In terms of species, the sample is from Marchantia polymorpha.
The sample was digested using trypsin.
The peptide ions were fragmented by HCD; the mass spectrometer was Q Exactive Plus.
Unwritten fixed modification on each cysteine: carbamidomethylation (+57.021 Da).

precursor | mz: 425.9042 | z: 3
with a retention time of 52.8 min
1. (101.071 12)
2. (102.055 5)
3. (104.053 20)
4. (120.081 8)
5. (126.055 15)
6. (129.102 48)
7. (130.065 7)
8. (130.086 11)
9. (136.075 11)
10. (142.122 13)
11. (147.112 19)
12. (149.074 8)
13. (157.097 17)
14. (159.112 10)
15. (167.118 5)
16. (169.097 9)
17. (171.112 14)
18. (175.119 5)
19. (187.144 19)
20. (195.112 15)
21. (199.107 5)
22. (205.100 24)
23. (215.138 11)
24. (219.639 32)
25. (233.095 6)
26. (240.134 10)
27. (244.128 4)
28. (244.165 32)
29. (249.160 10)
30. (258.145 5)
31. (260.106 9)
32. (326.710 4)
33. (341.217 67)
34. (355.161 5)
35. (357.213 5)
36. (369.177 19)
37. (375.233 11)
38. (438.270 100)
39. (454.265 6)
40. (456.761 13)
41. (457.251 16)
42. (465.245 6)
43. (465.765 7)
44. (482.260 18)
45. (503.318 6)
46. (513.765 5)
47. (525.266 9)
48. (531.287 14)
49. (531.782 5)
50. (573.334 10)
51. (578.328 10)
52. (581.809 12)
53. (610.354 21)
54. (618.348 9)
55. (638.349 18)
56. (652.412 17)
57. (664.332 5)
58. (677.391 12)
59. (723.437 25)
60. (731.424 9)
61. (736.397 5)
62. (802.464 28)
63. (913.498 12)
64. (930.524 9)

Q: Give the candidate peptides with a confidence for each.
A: LTMQALDKVEK (99%)

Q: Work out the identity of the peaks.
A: 147.11 -> y1, 503.32 -> y4, 618.35 -> y5, 731.42 -> y6, 802.46 -> y7, 930.52 -> y8, 465.77 -> y8++, 531.29 -> y9++, 581.81 -> y10++, 215.14 -> b2, 129.10 -> y1-H2O, 130.09 -> y1-NH3, 258.15 -> y2-H2O, 357.21 -> y3-H2O, 913.50 -> y8-NH3, 456.76 -> y8-H2O++, 457.25 -> y8-NH3++, 187.14 -> a2, 638.35 -> precursor++, 101.07 -> imm(Q), 102.06 -> imm(E), 104.05 -> imm(M)
Looks chimeric with: IKPAAELIPPPK, charge 3, m/z 425.27; its peaks: 244.17 -> y2, 341.22 -> y3, 438.27 -> y4, 610.35 -> b6, 723.44 -> b7